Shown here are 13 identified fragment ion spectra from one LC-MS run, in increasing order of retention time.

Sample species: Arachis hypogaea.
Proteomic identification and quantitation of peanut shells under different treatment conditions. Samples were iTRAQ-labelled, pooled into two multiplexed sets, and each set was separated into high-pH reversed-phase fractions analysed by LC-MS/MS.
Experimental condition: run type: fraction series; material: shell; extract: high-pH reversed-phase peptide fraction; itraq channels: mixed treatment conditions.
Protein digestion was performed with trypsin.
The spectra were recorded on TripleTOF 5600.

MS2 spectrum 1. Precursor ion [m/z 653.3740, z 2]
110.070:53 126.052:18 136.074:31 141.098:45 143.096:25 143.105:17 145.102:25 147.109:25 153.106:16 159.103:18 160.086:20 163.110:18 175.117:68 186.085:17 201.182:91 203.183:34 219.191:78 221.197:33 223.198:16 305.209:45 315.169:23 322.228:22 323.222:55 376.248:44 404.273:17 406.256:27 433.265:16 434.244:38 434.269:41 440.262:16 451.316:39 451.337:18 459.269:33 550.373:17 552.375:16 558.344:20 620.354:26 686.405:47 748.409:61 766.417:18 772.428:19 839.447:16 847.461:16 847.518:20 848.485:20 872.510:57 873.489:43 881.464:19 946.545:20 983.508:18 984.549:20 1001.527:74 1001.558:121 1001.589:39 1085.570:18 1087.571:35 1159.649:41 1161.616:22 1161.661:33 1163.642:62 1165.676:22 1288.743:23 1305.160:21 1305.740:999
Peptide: (+304.21)-ESVQVVANR (good, 90%)
Observed mass: 1304.733 Da
Residues the ladder does not order: S2-V3, A7-N8
Interpreted peaks:
175.117: y1+
459.269: y4+
558.344: y5+
686.405: y6+
872.510: y8+
620.354: b3+
748.409: b4+
946.545: b6+
406.256: a1+
1305.740: p+

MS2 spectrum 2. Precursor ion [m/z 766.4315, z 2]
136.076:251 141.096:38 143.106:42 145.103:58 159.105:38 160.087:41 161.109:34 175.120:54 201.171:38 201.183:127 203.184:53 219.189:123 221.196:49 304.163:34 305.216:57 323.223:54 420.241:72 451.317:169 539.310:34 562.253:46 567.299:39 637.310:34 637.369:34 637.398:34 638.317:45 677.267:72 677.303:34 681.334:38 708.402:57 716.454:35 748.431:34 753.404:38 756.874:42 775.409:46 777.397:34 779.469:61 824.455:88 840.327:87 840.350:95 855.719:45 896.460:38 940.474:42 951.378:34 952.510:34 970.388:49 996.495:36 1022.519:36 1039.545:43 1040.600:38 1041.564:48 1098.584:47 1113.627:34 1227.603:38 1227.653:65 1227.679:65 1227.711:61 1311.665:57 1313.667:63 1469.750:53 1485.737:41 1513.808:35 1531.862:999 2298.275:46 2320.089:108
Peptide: (+304.21)-DFSVAAGEK(+304.21) (good, 90%)
Observed mass: 1530.848 Da
Residues the ladder does not order: S3-V4, A6-G7
Interpreted peaks:
451.317: y1+
779.469: y5+
420.241: b1+
567.299: b2+
753.404: b4+
824.455: b5+
952.510: b7+
539.310: a2+
1531.862: p+
305.216: tag ion

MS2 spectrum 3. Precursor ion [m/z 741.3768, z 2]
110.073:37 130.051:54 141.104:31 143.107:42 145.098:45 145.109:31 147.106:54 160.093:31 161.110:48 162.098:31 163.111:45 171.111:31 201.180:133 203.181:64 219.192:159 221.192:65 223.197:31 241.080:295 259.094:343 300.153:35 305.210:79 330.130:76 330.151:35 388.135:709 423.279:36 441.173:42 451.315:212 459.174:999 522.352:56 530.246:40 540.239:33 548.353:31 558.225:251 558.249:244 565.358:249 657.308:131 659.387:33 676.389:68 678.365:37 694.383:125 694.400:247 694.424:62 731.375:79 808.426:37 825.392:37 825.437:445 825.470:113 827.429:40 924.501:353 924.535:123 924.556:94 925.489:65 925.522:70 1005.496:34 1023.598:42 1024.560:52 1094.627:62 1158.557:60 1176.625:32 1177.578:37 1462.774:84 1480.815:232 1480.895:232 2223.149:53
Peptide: (+42.01)-SEEAVVMENK(+304.21) (firm, 99%)
Observed mass: 1480.739 Da
Residues the ladder does not order: none
Interpreted peaks:
451.315: y1+
565.358: y2+
694.400: y3+
825.437: y4+
924.501: y5+
1023.598: y6+
1094.627: y7+
130.051: b1+
259.094: b2+
388.135: b3+
459.174: b4+
558.249: b5+
657.308: b6+
676.389: y3-H2O+
808.426: y4-NH3+
241.080: b2-H2O+
540.239: b5-H2O+
530.246: a5+
171.111: int. AV
300.153: int. EAV
330.130: int. EEA
305.210: tag ion

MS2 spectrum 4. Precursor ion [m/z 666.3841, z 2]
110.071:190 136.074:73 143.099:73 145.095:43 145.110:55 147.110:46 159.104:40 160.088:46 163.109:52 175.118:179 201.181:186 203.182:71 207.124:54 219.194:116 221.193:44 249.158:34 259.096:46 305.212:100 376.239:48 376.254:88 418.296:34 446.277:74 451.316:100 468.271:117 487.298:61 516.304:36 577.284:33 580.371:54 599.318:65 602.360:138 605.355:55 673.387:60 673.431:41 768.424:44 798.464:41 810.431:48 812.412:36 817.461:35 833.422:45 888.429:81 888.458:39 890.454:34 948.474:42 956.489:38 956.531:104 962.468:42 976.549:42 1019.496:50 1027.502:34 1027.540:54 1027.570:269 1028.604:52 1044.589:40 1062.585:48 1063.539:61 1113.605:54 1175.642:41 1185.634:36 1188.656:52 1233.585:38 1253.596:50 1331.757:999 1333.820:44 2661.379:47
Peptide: (+304.21)-ASAAYIYIR (good, 90%)
Observed mass: 1330.754 Da
Residues the ladder does not order: S2-A3, I6-Y7
Interpreted peaks:
175.118: y1+
798.464: y6+
956.531: y8+
376.254: b1+
605.355: b4+
768.424: b5+
1044.589: b7+
516.304: b3-H2O+
136.074: Y immonium

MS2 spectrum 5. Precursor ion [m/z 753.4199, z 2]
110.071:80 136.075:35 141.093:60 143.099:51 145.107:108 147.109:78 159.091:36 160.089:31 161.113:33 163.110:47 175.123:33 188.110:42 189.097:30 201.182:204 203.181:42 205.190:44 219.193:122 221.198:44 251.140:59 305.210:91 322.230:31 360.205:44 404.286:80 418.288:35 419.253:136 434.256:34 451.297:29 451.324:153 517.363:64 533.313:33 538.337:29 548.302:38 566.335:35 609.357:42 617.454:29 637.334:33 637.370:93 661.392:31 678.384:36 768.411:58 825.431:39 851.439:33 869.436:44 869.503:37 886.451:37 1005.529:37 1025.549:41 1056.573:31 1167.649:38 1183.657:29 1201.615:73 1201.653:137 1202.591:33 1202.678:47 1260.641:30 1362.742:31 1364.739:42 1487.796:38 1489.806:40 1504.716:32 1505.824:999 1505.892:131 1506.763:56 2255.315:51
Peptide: (+304.21)-NFAMTWK(+304.21) (good, 90%)
Observed mass: 1504.825 Da
Residues the ladder does not order: T5-W6
Interpreted peaks:
451.324: y1+
869.503: y4+
419.253: b1+
566.335: b2+
637.370: b3+
768.411: b4+
851.439: b5-H2O+
538.337: a2+
159.091: W immonium

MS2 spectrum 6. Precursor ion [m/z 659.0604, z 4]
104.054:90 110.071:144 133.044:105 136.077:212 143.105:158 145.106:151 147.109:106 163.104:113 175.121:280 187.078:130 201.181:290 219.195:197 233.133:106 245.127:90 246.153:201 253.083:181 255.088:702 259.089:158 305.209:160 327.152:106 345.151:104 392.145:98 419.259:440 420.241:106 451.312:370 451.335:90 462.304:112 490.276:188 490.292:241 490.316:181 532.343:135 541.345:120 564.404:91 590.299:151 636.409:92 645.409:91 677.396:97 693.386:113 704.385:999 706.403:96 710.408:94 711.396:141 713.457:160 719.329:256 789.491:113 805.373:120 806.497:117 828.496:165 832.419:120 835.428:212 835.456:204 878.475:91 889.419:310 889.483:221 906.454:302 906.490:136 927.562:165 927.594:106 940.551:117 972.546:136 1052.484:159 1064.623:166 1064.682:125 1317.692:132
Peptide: (+304.21)-NAVDMALADSEC(+57.02)YGLENTEAR (firm, 99%)
Observed mass: 2632.212 Da
Residues the ladder does not order: V3-D4, L7-C12, Y13-G14, N17-E19
Interpreted peaks:
175.121: y1+
246.153: y2+
590.299: y5+
719.329: y6+
832.419: y7+
1052.484: y9+
419.259: b1+
490.292: b2+
704.385: b4+
835.428: b5+
906.454: b6+
462.304: a2+
878.475: a6+
104.054: M immonium
133.044: C(cam) immonium
136.077: Y immonium

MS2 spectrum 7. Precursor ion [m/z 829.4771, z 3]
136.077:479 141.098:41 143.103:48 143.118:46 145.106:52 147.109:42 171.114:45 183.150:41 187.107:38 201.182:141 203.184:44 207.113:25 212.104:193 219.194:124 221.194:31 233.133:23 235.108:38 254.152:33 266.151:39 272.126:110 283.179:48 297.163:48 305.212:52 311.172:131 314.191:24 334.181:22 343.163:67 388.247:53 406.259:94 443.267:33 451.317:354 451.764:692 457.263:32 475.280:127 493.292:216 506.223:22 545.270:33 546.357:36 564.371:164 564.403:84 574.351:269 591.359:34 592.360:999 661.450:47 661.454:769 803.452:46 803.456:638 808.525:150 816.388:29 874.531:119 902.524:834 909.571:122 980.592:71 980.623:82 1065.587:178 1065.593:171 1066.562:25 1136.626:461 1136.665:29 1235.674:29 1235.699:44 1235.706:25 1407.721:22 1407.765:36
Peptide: (+304.21)-TSVPNVYAVGDVATFPLK(+304.21) (firm, 99%)
Observed mass: 2485.409 Da
Residues the ladder does not order: P4-N5, G10-A13
Interpreted peaks:
451.317: y1+
564.403: y2+
661.454: y3+
808.525: y4+
909.571: y5+
406.259: b1+
493.292: b2+
592.360: b3+
803.456: b5+
902.524: b6+
1065.587: b7+
1136.626: b8+
1235.699: b9+
475.280: b2-H2O+
574.351: b3-H2O+
564.371: a3+
874.531: a6+
143.118: int. AV-CO
171.114: int. AV
187.107: int. SV
207.113: int. YA-CO
212.104: int. PN
235.108: int. YA
272.126: int. VGD
311.172: int. VPN
343.163: int. AVGD
545.270: int. PNVYA
136.077: Y immonium
305.212: tag ion

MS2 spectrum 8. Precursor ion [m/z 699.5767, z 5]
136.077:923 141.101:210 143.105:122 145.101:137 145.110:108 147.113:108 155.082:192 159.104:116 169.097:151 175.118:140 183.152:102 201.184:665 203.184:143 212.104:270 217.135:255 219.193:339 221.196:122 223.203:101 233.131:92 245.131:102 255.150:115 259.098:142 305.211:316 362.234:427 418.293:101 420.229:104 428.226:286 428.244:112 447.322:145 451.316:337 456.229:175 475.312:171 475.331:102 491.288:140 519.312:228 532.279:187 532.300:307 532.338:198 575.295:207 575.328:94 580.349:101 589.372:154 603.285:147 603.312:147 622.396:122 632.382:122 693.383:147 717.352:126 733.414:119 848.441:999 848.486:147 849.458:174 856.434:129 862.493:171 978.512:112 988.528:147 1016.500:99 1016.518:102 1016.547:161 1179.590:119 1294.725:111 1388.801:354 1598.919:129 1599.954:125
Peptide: (+304.21)-GLGGSGDPAYPGGPFFNPLGFGK(+304.21)DEK(+304.21) (good, 90%)
Observed mass: 3492.847 Da
Residues the ladder does not order: S5-G6, P8-A9, P11-N17, P18-L19, G20-E25
Interpreted peaks:
451.316: y1+
1388.801: y7+
1598.919: y9+
362.234: b1+
475.312: b2+
532.338: b3+
589.372: b4+
733.414: b6+
848.441: b7+
1016.518: b9+
1179.590: b10+
848.486: y10-NH3++
447.322: a2+
988.528: a9+
212.104: int. PGG
136.077: Y immonium
305.211: tag ion

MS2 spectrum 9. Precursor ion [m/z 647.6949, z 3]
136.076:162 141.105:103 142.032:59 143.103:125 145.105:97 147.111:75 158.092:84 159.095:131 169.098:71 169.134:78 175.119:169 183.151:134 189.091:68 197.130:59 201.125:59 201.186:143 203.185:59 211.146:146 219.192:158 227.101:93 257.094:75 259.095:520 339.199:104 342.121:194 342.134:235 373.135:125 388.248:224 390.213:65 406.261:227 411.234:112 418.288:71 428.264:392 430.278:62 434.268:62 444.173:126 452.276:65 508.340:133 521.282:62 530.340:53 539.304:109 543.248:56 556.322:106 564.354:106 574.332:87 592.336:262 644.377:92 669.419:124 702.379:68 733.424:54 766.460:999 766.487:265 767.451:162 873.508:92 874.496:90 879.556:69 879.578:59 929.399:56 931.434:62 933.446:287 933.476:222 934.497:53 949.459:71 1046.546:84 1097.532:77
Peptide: (+304.21)-FSYLNGPTIVDAALR (good, 90%)
Observed mass: 1940.063 Da
Residues the ladder does not order: L4-I9, V10-D11, A12-L14
Interpreted peaks:
175.119: y1+
430.278: y4+
644.377: y6+
452.276: b1+
539.304: b2+
702.379: b3+
158.092: y1-NH3+
136.076: Y immonium

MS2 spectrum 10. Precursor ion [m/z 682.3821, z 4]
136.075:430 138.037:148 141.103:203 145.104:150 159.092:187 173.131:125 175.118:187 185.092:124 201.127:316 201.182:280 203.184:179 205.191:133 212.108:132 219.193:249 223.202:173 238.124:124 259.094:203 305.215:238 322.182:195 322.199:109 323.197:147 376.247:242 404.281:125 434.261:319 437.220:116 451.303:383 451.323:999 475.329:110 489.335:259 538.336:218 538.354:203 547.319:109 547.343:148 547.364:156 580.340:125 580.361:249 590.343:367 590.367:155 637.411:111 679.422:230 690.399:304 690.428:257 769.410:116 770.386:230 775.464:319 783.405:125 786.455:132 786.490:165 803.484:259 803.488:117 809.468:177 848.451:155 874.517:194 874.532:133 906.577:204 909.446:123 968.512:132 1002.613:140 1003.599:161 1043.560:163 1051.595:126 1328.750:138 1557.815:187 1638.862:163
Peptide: (+304.21)-AISNLAQVVQTSTTSIEVEK(+304.21) (good, 90%)
Observed mass: 2725.499 Da
Residues the ladder does not order: S3-N4, Q7-E17
Interpreted peaks:
451.323: y1+
580.361: y2+
679.422: y3+
376.247: b1+
489.335: b2+
690.399: b4+
803.488: b5+
874.532: b6+
786.455: b5-NH3+

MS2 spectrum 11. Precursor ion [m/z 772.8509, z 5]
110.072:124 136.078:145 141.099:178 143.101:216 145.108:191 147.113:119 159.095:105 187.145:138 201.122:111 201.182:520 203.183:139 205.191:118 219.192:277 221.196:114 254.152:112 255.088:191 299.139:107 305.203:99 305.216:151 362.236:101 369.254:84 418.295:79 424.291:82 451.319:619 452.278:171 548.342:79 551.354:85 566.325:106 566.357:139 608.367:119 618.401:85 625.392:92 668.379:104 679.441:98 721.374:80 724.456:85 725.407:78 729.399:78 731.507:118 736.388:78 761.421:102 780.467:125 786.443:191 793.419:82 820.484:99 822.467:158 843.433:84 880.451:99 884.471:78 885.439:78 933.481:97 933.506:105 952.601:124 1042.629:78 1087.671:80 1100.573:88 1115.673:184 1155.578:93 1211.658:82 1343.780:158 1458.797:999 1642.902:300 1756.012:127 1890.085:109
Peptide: (+304.21)-K(+304.21)SQYLDDIAILTGGTVIREEVGLTLDK(+304.21) (good, 90%)
Observed mass: 3859.218 Da
Residues the ladder does not order: S2-Q3, L5-D6, L11-L23, L25-D26
Interpreted peaks:
451.319: y1+
679.441: y3+
780.467: y4+
369.254: b1++
952.601: b3+
1115.673: b4+
1343.780: b6+
1458.797: b7+
786.443: b8++
1642.902: b9+
1756.012: b10+
548.342: y2-H2O+
1087.671: a4+
136.078: Y immonium

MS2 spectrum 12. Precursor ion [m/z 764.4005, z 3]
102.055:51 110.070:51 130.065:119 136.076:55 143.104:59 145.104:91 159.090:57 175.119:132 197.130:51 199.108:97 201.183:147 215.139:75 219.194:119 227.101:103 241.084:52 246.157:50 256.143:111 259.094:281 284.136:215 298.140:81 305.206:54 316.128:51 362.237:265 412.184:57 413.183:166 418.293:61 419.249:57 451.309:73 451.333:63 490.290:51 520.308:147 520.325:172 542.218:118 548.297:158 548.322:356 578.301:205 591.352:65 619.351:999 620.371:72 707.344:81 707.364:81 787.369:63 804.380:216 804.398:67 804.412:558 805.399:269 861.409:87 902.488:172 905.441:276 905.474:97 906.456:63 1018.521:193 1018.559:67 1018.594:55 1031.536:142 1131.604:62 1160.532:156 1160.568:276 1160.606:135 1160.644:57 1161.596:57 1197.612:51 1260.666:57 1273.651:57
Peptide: (+304.21)-GWAPWEEILTPEANFAR (firm, 99%)
Observed mass: 2290.180 Da
Residues the ladder does not order: P4-W5, A13-F15
Interpreted peaks:
175.119: y1+
246.157: y2+
578.301: y5+
707.344: y6+
804.398: y7+
905.441: y8+
1018.521: y9+
1131.604: y10+
1260.666: y11+
362.237: b1+
548.322: b2+
619.351: b3+
902.488: b5+
1031.536: b6+
1160.568: b7+
1273.651: b8+
787.369: y7-NH3+
520.325: a2+
591.352: a3+
197.130: int. LT-H2O
199.108: int. TP
215.139: int. LT
227.101: int. PE
241.084: int. EE-H2O
259.094: int. EE
298.140: int. PEA
316.128: int. WE
412.184: int. PEAN
413.183: int. PWE
102.055: E immonium
159.090: W immonium

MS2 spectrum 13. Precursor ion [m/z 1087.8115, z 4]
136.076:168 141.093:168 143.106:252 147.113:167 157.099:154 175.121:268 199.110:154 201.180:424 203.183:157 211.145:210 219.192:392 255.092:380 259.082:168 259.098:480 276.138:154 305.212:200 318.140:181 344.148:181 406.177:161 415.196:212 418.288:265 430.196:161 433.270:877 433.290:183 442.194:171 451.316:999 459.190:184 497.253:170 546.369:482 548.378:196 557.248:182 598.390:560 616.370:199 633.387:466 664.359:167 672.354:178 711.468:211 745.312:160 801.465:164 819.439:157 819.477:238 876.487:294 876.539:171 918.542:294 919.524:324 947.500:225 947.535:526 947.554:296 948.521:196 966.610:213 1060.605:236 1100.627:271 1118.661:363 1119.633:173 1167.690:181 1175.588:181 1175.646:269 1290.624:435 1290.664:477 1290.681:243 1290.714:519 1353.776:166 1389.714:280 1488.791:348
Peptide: (+304.21)-QLSWGALDDVVMGGVSESTFQIDPTGGESGGPTGIFK(+304.21) (good, 90%)
Observed mass: 4347.217 Da
Residues the ladder does not order: L2-S3, M12-E28, S29-G31, P32-G34
Interpreted peaks:
451.316: y1+
598.390: y2+
711.468: y3+
966.610: y6+
1167.690: y9+
433.270: b1+
633.387: b3+
819.477: b4+
876.487: b5+
947.535: b6+
1060.605: b7+
1175.646: b8+
1290.664: b9+
1389.714: b10+
1488.791: b11+
616.370: b3-NH3+
801.465: b4-H2O+
919.524: a6+
344.148: int. LDD
442.194: int. PTGGE
305.212: tag ion